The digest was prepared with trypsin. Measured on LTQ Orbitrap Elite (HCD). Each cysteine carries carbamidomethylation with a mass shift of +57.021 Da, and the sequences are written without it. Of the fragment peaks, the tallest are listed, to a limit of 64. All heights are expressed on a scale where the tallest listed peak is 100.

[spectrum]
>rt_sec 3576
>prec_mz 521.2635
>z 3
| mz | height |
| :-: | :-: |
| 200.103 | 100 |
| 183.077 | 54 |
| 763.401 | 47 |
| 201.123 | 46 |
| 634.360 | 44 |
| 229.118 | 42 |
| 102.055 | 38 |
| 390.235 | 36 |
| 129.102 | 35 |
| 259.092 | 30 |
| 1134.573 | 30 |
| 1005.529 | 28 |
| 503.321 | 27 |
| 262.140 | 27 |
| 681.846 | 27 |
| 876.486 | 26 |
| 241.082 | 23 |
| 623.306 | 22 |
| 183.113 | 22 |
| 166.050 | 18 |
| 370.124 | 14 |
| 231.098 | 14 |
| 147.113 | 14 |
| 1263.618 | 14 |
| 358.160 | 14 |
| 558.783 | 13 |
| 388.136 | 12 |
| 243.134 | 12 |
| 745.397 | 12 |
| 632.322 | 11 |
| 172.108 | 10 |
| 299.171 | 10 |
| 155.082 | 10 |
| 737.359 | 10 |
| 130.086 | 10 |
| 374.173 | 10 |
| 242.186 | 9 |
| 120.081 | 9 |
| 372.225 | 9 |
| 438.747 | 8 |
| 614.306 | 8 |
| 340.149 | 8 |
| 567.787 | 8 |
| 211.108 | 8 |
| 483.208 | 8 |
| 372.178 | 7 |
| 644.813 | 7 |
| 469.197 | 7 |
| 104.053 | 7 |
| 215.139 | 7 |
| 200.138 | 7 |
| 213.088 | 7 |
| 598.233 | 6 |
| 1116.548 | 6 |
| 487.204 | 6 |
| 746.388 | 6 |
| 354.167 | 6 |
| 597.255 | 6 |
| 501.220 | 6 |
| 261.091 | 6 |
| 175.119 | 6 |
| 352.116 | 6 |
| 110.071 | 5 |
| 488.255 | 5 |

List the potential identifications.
{"AQVEEELEMLKDK": "high"}

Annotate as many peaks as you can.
{"102.06": "Imm-E", "104.05": "Imm-M", "129.10": "y1-H2O", "130.09": "y1-NH3", "147.11": "y1", "172.11": "a2", "183.08": "b2-NH3", "200.10": "b2", "201.12": "int. VE-CO", "211.11": "int. VE-H2O", "215.14": "int. EL-CO", "229.12": "int. VE", "231.10": "int. EE-CO", "241.08": "int. EE-H2O", "242.19": "int. LK", "243.13": "int. EL", "259.09": "int. EE", "261.09": "int. EM", "262.14": "y2", "299.17": "b3", "340.15": "int. VEE-H2O", "354.17": "int. EEL-H2O", "358.16": "int. VEE", "370.12": "int. EEE-H2O", "372.18": "int. EEL", "372.23": "y3-H2O", "374.17": "int. LEM", "388.14": "int. EEE", "390.24": "y3", "438.75": "y7 2+", "487.20": "int. VEEE", "488.26": "int. MLKD", "501.22": "int. EEEL", "503.32": "y4", "558.78": "y9-H2O 2+", "567.79": "y9 2+", "623.31": "y10-H2O 2+", "634.36": "y5", "681.85": "y11 2+", "737.36": "y12-NH3 2+", "745.40": "y6-H2O", "763.40": "y6", "876.49": "y7", "1005.53": "y8", "1134.57": "y9", "1263.62": "y10"}

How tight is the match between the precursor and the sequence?
That is an error of -1.2 ppm, since the calculated m/z is 521.2641.

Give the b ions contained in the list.
b2 and b3.

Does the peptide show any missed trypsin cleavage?
1 skipped, after K11.